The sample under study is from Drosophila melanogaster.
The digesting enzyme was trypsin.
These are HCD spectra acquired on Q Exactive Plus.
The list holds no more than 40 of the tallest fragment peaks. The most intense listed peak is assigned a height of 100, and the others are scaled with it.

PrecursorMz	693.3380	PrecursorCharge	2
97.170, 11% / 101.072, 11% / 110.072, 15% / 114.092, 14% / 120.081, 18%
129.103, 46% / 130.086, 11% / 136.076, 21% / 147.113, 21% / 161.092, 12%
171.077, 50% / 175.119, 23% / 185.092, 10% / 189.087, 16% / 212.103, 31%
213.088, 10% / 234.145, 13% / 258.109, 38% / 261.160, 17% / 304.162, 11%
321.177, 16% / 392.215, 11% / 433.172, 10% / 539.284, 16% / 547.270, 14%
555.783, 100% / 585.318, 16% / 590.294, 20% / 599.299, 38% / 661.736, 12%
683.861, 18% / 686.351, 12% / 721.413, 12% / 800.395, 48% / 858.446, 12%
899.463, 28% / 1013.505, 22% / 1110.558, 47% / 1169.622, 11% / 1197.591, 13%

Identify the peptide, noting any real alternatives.
STSPNVNFFASSK 99%

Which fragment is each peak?
120.081 (imm(F)) | 129.103 (y1-H2O) | 130.086 (y1-NH3) | 147.113 (y1) | 161.092 (a2) | 171.077 (b2-H2O) | 185.092 (internal-SP) | 189.087 (b2) | 212.103 (internal-PN) | 234.145 (y2) | 258.109 (b3-H2O) | 321.177 (y3) | 392.215 (y4) | 539.284 (y5) | 547.270 (y10-NH3++) | 555.783 (y10++) | 590.294 (y11-H2O++) | 599.299 (y11++) | 686.351 (y6) | 800.395 (y7) | 899.463 (y8) | 1013.505 (y9) | 1110.558 (y10) | 1197.591 (y11)

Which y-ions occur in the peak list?
y1, y2, y3, y4, y5, y6, y7, y8, y9, y10 and y11.

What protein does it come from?
Transcription-associated protein 1 (Nipped-A, Q8I8U7), residues 1436 to 1448.

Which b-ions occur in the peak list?
b2.

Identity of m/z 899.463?
m/z 899.463 represents y8, namely the last 8 residues (VNFFASSK), charge 1+.